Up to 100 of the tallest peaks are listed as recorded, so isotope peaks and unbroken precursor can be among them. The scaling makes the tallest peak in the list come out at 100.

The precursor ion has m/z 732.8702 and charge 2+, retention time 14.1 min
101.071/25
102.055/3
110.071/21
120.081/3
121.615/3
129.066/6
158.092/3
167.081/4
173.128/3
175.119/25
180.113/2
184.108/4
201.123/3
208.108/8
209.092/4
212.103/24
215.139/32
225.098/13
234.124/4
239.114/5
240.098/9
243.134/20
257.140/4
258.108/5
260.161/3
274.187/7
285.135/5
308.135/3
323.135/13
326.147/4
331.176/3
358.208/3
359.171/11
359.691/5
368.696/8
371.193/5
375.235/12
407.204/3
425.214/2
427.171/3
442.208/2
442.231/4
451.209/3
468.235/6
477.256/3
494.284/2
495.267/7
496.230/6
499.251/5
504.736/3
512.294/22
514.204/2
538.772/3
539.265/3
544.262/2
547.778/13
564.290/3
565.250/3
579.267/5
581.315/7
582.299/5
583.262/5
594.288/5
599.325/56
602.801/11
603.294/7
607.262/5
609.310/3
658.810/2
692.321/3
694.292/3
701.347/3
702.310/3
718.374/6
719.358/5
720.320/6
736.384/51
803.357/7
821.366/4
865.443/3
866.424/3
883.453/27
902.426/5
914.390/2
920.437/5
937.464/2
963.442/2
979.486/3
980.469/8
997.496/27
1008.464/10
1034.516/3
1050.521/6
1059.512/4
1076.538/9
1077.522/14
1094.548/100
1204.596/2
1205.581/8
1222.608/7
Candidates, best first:
1. LEQPNFHSHTVR, 99%
Precursor mass error: -0.8 ppm
Backbone bonds with an ion: 10 of 11
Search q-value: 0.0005
Measured neutral mass: 1463.726 Da
Specificity: one end was not made by the enzyme
Order not shown by the fragments: L1-E2
Peaks accounted for: y9 = 1094.548 | y5 = 599.325 | y6 = 736.384 | a2 = 215.139 | y8 = 997.496 | y7 = 883.453 | Imm-Q = 101.071 | y1 = 175.119 | internal PN = 212.103 | y4 = 512.294 | Imm-H = 110.071 | b2 = 243.134 | y9-NH3 = 1077.522 | y9^2 = 547.778 | internal HS = 225.098 | y3 = 375.235 | y10-H2O^2 = 602.801 | internal PNF = 359.171 | internal EQ-H2O = 240.098 | y9-H2O = 1076.538 | y10-NH3 = 1205.581 | y8-NH3 = 980.469 | y6^2 = 368.696 | y10 = 1222.608 | y2 = 274.187 | y10-NH3^2 = 603.294 | y5-H2O = 581.315 | y4-NH3 = 495.267 | y6-H2O = 718.374 | internal PNFHSH = 720.320 | internal PNFH = 496.230 | internal PNFHS = 583.262 | y6-NH3 = 719.358 | internal EQ = 258.108 | internal HT = 239.114 | internal FH = 285.135 | b3 = 371.193 | y8^2 = 499.251 | y6-H2O^2 = 359.691 | internal SHT = 326.147 | internal FH-CO = 257.140 | y7^2 = 442.231 | internal PN-CO = 184.108 | internal SHT-H2O = 308.135 | y9-NH3^2 = 539.265 | Imm-E = 102.055 | y1-NH3 = 158.092 | y3-NH3 = 358.208 | y9-H2O^2 = 538.772 | y7-H2O = 865.443 | internal TV-CO = 173.128 | Imm-F = 120.081 | y8-H2O = 979.486 | internal TV = 201.123 | internal SHTV = 425.214 | y4-H2O = 494.284 | y10-H2O = 1204.596

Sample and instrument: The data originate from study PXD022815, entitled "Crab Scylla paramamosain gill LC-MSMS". The biological source of the sample is Scylla paramamosain. Protease for the digest: trypsin. How were the spectra acquired? On Orbitrap Fusion Lumos, using HCD.